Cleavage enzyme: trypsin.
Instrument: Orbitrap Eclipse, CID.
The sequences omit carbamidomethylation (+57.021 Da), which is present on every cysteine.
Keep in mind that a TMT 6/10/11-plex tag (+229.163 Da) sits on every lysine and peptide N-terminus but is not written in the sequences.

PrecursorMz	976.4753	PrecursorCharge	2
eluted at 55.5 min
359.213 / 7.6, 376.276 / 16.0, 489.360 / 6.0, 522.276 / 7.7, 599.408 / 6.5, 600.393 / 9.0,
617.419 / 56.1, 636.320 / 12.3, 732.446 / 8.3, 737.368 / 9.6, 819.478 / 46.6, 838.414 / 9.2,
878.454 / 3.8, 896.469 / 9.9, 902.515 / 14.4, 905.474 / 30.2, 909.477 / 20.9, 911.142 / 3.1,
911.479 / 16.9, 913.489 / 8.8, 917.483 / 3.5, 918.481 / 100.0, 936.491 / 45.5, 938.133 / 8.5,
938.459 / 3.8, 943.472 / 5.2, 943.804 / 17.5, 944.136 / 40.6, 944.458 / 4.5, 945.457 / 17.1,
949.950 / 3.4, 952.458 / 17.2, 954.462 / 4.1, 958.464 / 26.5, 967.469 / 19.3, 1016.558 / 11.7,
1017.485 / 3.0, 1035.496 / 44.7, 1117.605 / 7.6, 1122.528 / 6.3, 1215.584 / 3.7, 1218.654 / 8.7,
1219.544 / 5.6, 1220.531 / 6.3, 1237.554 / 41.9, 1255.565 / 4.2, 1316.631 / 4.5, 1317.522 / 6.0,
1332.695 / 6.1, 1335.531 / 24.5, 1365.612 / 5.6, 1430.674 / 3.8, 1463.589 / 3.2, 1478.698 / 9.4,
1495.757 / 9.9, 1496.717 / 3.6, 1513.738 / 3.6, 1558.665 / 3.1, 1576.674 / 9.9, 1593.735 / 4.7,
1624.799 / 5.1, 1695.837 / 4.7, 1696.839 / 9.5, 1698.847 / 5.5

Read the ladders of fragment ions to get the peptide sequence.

Precursor m/z = 976.4753, charge = 2+, neutral mass = 1950.936 Da.

y series read C-terminus first; origin at water plus a proton (19.018):
y1 376.276: +357.258 = K(+229.16)
y2 489.360: +113.084 = L/I
y3 617.419: +128.059 = Q
y4 732.446: +115.027 = D
y5 819.478: +87.032 = S
y 1215.584: +396.106 = a gap of unknown composition
y 1316.631: +101.047 = T
y 1430.674: +114.043 = N
y 1593.735: +163.061 = Y
From the last y ion to the intact peptide (MH+): 358.21 = E with the terminal +229.16

b ladder (N-terminus first), start = proton (1.007):
b1 359.213: +358.206 = E with the terminal +229.16
b2 522.276: +163.063 = Y
b3 636.320: +114.044 = N
b4 737.368: +101.048 = T
b5 838.414: +101.046 = T
b6 952.458: +114.044 = N
b 1335.531: +383.073 = a gap of unknown composition
b 1463.589: +128.058 = Q
b 1576.674: +113.085 = L/I
Subtracting water and the last b ion from MH+: 357.26 = K(+229.16)

b 952.458 plus y 819.478 differs from the neutral mass plus two protons by 181.01 = T(+79.97)

For the matched peptide, EYNTTNT[Phospho]SDQLK, the calculated mass is 1950.934 Da. The steps do not tell L from I, so the letters chosen there are not shown by the ladders.

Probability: 95%
Annotation: y1 (376.276), y2 (489.360), y3 (617.419), y4 (732.446), y5 (819.478), y8 (1215.584), y9 (1316.631), y10 (1430.674), y11 (1593.735), b1 (359.213), b2 (522.276), b3 (636.320), b4 (737.368), b5 (838.414), b6 (952.458), b9 (1335.531), b10 (1463.589), b11 (1576.674), y3-H2O (599.408), y3-NH3 (600.393), y6-H3PO4 (902.515), y7-H3PO4 (1016.558), y8-H3PO4 (1117.605), y9-H3PO4 (1218.654), y10-H3PO4 (1332.695), y11-H3PO4 (1495.757), b7-H3PO4 (1035.496), b8-H3PO4 (1122.528), b9-H3PO4 (1237.554), b9-H2O (1317.522), b10-H3PO4 (1365.612), b11-H3PO4 (1478.698), b11-H2O (1558.665), p-H2O++ (967.469)